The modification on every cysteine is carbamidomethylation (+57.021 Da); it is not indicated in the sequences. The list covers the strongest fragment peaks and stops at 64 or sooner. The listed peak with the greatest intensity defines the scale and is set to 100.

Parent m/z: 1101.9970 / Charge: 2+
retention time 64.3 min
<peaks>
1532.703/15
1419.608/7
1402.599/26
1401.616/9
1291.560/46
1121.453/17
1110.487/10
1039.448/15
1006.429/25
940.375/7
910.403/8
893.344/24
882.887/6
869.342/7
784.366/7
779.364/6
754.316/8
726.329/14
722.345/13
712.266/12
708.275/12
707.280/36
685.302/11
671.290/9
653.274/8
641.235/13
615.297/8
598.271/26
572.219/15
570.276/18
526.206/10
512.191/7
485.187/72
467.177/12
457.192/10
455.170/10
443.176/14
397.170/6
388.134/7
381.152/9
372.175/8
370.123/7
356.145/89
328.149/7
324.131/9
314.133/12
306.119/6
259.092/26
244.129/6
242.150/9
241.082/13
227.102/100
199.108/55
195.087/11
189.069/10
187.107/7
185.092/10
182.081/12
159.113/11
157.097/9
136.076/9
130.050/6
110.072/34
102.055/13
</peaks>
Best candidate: VSPEEELQGLDIGEHGMEAY (probable)
Formula: C94H143N23O36S | Matched intensity: 56% | Backbone bonds with an ion: 9 of 19 | Precursor neutral mass: 2201.979 Da
Interpreted peaks: 182.081 -> y1; 707.280 -> y6; 893.344 -> y8; 1006.429 -> y9; 1121.453 -> y10; 1291.560 -> y12; 1419.608 -> y13; 1532.703 -> y14; 187.107 -> b2; 671.290 -> b6; 784.366 -> b7; 1401.616 -> y13-H2O; 1402.599 -> y13-NH3; 653.274 -> b6-H2O; 159.113 -> a2; 306.119 -> int. GEH-H2O; 314.133 -> int. SPE; 324.131 -> int. GEH; 356.145 -> int. PEE; 370.123 -> int. EEE-H2O; 372.175 -> int. EEL; 381.152 -> int. GEHG; 388.134 -> int. EEE; 443.176 -> int. SPEE; 455.170 -> int. EHGM; 485.187 -> int. PEEE; 598.271 -> int. PEEEL; 726.329 -> int. PEEELQ; 102.055 -> E immonium; 110.072 -> H immonium; 136.076 -> Y immonium

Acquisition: In terms of species, the sample is from Synechococcus elongatus PCC 7942 = FACHB-805. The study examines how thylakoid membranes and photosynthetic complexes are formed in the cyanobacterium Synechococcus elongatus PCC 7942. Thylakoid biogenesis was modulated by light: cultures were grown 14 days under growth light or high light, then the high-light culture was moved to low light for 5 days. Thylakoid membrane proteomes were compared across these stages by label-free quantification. Experimental condition: strain: PCC 7942; material: isolated thylakoid membranes; genotype: wild type; medium: BG11; treatment: growth light (40 µmol photons m-2 s-1); time: 14 days. Enzyme used for proteolysis: trypsin. Mass spectrometer: Q Exactive.